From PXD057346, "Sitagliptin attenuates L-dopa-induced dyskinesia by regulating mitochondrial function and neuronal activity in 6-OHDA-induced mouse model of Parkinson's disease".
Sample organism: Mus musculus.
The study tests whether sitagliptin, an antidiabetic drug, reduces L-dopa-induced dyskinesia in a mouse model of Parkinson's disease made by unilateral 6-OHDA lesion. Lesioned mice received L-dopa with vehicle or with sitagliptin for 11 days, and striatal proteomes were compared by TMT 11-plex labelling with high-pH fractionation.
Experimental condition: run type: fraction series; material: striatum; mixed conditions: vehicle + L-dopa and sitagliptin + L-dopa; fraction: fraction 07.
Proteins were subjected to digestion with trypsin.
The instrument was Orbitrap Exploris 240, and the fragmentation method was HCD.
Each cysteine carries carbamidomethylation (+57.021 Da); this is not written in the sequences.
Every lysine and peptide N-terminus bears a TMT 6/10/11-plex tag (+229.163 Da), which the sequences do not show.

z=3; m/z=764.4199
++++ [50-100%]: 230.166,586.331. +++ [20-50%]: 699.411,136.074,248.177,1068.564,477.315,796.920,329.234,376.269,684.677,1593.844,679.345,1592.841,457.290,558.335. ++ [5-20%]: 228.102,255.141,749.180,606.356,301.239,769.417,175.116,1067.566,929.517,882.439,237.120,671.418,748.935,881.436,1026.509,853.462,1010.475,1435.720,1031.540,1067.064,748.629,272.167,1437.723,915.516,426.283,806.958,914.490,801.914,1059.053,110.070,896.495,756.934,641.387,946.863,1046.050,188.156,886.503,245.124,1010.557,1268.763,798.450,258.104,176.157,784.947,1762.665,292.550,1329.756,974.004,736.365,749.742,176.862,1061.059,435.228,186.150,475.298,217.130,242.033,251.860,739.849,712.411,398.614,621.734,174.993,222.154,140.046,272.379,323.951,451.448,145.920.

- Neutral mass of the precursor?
  It comes to 2290.238 Da, via (m/z − 1.00728) × 3.

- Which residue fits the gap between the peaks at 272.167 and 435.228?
  The gap amounts to 163.061; the matching residue is tyrosine (Y) at residue mass 163.063.

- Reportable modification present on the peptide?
  No, none to report.

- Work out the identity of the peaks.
  175.116 -> y(1), 272.167 -> y(2), 435.228 -> y(3), 679.345 -> y(5), 881.436 -> y(7), 1010.475 -> y(8), 1592.841 -> y(11), 796.920 -> y(11)^2, 853.462 -> y(12)^2, 329.234 -> b(1), 457.290 -> b(2), 586.331 -> b(3), 699.411 -> b(4), 641.387 -> b(7)^2, 806.958 -> b(10)^2, 1010.557 -> b(13)^2, 255.141 -> y(2)-NH3, 798.450 -> b(10)-NH3^2, 301.239 -> a(1), 558.335 -> a(3), 671.418 -> a(4), 712.411 -> PQKE internal, 136.074 -> immonium Y, 230.166 -> tag ion, 882.439 -> y(7)+i, 1593.844 -> y(11)+i

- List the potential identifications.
  VQEIPQKETTPFYPR (almost certain, 99%)

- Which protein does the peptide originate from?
  GDP-mannose 4,6 dehydratase (Gmds, Q8K0C9), residues 162 to 176.

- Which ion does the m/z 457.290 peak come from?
  The ion observed at m/z 457.290 is b(2). It represents the first 2 residues (VQ), charge 1+.

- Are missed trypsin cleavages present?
  The peptide has 1, after K7.

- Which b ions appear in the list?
  b1, b2, b3, b4, b7, b10 and b13.